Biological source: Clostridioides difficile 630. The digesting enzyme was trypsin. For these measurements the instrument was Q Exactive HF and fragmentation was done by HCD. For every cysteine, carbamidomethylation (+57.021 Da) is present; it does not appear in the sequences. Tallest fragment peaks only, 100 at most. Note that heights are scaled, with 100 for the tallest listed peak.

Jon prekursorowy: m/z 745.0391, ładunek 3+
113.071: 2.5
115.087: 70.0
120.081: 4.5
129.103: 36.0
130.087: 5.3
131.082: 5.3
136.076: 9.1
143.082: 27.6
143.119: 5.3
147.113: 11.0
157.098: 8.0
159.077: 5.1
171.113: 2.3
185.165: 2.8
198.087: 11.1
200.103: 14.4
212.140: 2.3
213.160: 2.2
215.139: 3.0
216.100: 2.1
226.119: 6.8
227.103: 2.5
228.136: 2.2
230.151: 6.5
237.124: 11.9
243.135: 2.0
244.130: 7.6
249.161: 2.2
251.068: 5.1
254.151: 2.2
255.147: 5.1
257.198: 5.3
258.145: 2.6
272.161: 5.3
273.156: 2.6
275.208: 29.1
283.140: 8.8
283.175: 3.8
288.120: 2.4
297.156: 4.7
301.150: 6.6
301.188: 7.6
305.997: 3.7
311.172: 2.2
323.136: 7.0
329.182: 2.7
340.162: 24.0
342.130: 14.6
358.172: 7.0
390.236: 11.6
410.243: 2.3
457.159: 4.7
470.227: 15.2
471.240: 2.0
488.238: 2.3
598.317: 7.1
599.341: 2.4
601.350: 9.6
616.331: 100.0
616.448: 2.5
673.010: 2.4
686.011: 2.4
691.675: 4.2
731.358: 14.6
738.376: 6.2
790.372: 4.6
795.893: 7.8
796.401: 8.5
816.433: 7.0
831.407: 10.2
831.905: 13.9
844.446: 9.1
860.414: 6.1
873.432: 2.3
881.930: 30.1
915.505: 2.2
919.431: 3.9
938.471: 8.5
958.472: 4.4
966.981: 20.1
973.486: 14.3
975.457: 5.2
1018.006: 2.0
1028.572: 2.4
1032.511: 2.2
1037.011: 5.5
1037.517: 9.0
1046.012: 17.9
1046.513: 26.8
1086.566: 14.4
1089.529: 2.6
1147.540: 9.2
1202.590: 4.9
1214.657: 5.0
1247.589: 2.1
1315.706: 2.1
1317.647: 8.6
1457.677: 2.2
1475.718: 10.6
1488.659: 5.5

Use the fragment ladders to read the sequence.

Precursor (3+) at m/z 745.0391: neutral mass 2232.095 Da.

With water plus a proton (19.018) as the starting point, the y ladder from the C-terminus reads:
y1 147.113: +128.095 = K
y2 275.208: +128.095 = K
y3 390.236: +115.028 = D
y5 616.331: +226.095 = perhaps E + P (order unknown)
y6 731.358: +115.027 = D
y7 844.446: +113.088 = L/I
y8 973.486: +129.040 = E
y9 1086.566: +113.080 = L/I
y10 1214.657: +128.091 = K
y11 1315.706: +101.049 = T
The last y ion falls 917.40 short of MH+, which corresponds to a gap that this step does not resolve

The b-ion series, read from the N-terminus, with a start of 1.007 (one proton):
b? 143.082: +142.075 = a gap consistent with A + A
b? 200.103: +57.021 = G
b? 301.150: +101.047 = T
b? 358.172: +57.022 = G
b? 1147.540: +789.368 = a gap that this step does not resolve

From b 358.172, y 1315.706 and the neutral mass: 560.23 = a gap that this step does not resolve

Sequence with mass gaps: [142.075]GTG[560.23]TKLELD[226.095]DKK. Each L may be isoleucine.

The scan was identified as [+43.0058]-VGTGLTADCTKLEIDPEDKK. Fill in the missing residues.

[+43.0058]-V weighs 142.074, for the gap of 142.075.
LTADC[+57.0215] weighs 560.226, for the gap of 560.23.
PE weighs 226.095, for the gap of 226.095.
Peptide mass: 2232.094 Da (calculated).

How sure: probable
Interpreted peaks:
* 115.087 = a1
* 129.103 = y1-H2O
* 130.087 = y1-NH3
* 131.082 = int(GT-CO)
* 143.082 = b1
* 143.119 = int(GL-CO)
* 147.113 = y1
* 159.077 = int(GT)
* 171.113 = int(GL)
* 198.087 = int(GTG-H2O)
* 200.103 = b2
* 212.140 = int(TK-H2O)
* 215.139 = int(LT)
* 216.100 = int(GTG)
* 227.103 = int(PE)
* 230.151 = int(TK)
* 243.135 = int(LE)
* 244.130 = int(DK)
* 254.151 = int(TGL-H2O)
* 257.198 = y2-H2O
* 272.161 = int(TGL)
* 273.156 = a3
* 275.208 = y2
* 283.140 = b3-H2O
* 288.120 = int(TAD)
* 301.150 = b3
* 329.182 = int(GTGL)
* 340.162 = b4-H2O
* 342.130 = int(DPE)
* 358.172 = b4
* 390.236 = y3
* 457.159 = int(DPED)
* 470.227 = int(PEDK)
* 598.317 = y5-H2O
* 616.331 = y5
* 731.358 = y6
* 738.376 = y12²⁺
* 795.893 = y13²⁺
* 796.401 = y13²⁺ isotope
* 831.407 = y14²⁺
* 831.905 = y14²⁺ isotope
* 844.446 = y7
* 881.930 = y15²⁺
* 938.471 = y16²⁺
* 958.472 = y17-NH3²⁺
* 966.981 = y17²⁺
* 973.486 = y8
* 1037.011 = y19-H2O²⁺
* 1037.517 = y19-H2O²⁺ isotope
* 1046.012 = y19²⁺
* 1046.513 = y19²⁺ isotope
* 1086.566 = y9
* 1147.540 = b11
* 1214.657 = y10
* 1315.706 = y11